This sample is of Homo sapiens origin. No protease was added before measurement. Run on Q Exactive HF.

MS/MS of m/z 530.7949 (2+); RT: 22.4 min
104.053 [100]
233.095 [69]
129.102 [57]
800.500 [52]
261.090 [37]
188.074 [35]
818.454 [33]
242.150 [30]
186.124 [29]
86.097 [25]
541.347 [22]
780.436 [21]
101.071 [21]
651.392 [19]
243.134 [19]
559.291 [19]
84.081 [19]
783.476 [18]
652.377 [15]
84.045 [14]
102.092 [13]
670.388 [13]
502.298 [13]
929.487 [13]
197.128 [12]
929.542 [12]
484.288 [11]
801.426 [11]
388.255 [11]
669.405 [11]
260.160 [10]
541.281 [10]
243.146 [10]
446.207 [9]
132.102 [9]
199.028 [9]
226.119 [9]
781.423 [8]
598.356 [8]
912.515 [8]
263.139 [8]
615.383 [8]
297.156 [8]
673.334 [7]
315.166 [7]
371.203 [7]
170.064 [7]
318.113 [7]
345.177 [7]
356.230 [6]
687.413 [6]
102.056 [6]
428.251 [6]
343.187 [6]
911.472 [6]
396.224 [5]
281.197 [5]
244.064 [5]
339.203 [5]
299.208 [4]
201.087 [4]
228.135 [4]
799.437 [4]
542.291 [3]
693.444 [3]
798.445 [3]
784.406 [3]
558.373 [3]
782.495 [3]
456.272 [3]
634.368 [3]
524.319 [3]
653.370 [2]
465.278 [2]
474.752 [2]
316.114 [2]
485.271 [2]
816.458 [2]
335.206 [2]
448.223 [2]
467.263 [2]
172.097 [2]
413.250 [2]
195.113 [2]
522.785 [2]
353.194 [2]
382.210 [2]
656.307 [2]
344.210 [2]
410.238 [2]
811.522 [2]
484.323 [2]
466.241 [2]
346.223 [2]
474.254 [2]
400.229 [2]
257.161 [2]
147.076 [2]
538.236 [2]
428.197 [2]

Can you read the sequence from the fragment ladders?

Precursor m/z 530.7949, charge 2+, neutral mass 1059.575 Da.

y series, C-terminal end first, starting from the mass of water plus a proton (19.018):
y1 132.102: +113.084 = L/I
y2 260.160: +128.058 = Q
y3 388.255: +128.095 = K
y4 502.298: +114.043 = N
y5 615.383: +113.085 = L/I
y7 800.500: +185.117 = a gap that could be G + K
y8 929.542: +129.042 = E
Remainder from the last y ion to MH+: 131.04 = M

From a start of one proton (1.007), the b ions read from the N-terminal end:
b2 261.090: +260.083 = a gap that could be E + M
b3 318.113: +57.023 = G
b4 446.207: +128.094 = K
b5 559.291: +113.084 = L/I
b6 673.334: +114.043 = N
b7 801.426: +128.092 = K
b8 929.487: +128.061 = Q
From the last b ion to the whole peptide (MH+, less water): 113.08 = L/I

Peptide match MEGKINKQL; calc. mass 1059.575 Da. The ladders do not distinguish L from I.

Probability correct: 99%
Fragment matches:
| m/z | ion |
|---|---|
| 84.045 | immonium E-H2O |
| 84.081 | immonium K-NH3 |
| 86.097 | immonium L/I |
| 101.071 | immonium Q |
| 102.056 | immonium E |
| 104.053 | immonium M |
| 132.102 | y1 |
| 186.124 | int. GK |
| 228.135 | int. IN |
| 233.095 | a2 |
| 242.150 | y2-H2O |
| 243.134 | y2-NH3 |
| 243.146 | int. NK |
| 257.161 | int. KQ |
| 260.160 | y2 |
| 261.090 | b2 |
| 297.156 | int. EGK-H2O |
| 299.208 | int. GKI |
| 315.166 | int. EGK |
| 318.113 | b3 |
| 356.230 | int. KIN |
| 371.203 | int. NKQ |
| 388.255 | y3 |
| 413.250 | int. GKIN |
| 428.197 | b4-H2O |
| 428.251 | int. EGKI |
| 446.207 | b4 |
| 456.272 | y8-H2O++ |
| 465.278 | y8++ |
| 484.288 | y4-H2O |
| 484.323 | int. KINK |
| 485.271 | y4-NH3 |
| 502.298 | y4 |
| 541.281 | b5-H2O |
| 559.291 | b5 |
| 598.356 | y5-NH3 |
| 615.383 | y5 |
| 656.307 | b6-NH3 |
| 673.334 | b6 |
| 783.476 | y7-NH3 |
| 784.406 | b7-NH3 |
| 800.500 | y7 |
| 801.426 | b7 |
| 911.472 | b8-H2O |
| 912.515 | y8-NH3 |
| 929.487 | b8 |
| 929.542 | y8 |